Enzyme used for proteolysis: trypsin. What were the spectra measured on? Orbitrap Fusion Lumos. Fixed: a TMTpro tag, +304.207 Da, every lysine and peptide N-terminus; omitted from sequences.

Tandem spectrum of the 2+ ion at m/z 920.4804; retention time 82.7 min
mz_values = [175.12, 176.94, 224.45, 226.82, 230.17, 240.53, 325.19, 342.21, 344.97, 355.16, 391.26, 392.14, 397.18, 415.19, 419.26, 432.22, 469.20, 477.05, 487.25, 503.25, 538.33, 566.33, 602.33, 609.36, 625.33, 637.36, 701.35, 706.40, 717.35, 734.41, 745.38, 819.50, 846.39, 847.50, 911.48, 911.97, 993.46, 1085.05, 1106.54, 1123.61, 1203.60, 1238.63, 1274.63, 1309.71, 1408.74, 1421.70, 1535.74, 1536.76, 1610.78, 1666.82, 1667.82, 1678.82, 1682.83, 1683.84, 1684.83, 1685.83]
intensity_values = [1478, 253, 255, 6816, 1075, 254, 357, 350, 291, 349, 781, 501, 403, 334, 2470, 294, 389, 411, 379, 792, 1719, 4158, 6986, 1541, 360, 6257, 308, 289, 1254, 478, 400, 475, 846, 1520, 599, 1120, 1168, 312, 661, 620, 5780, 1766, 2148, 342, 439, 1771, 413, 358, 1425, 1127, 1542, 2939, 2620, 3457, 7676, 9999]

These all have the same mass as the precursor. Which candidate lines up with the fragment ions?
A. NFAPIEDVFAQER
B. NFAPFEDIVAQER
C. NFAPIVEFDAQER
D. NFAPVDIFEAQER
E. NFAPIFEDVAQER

The answer is E. Counting the matched b and y ions gives 14 for A, 14 for B, 14 for C, 12 for D and 19 for E.

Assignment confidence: 0.99
Fragment annotation: [(175.12, "y1"), (391.26, "a1"), (392.14, "internal FED"), (415.19, "y3-NH3"), (419.26, "b1"), (432.22, "y3"), (487.25, "internal PIFE"), (503.25, "y4"), (538.33, "a2"), (566.33, "b2"), (602.33, "y5"), (609.36, "a3"), (637.36, "b3"), (701.35, "internal PIFEDV"), (717.35, "y6"), (734.41, "b4"), (819.50, "a5"), (846.39, "y7"), (847.50, "b5"), (911.48, "precursor-H2O^2+"), (911.97, "precursor-NH3^2+"), (993.46, "y8"), (1106.54, "y9"), (1123.61, "b7"), (1203.60, "y10"), (1238.63, "b8"), (1274.63, "y11"), (1408.74, "b10"), (1421.70, "y12")]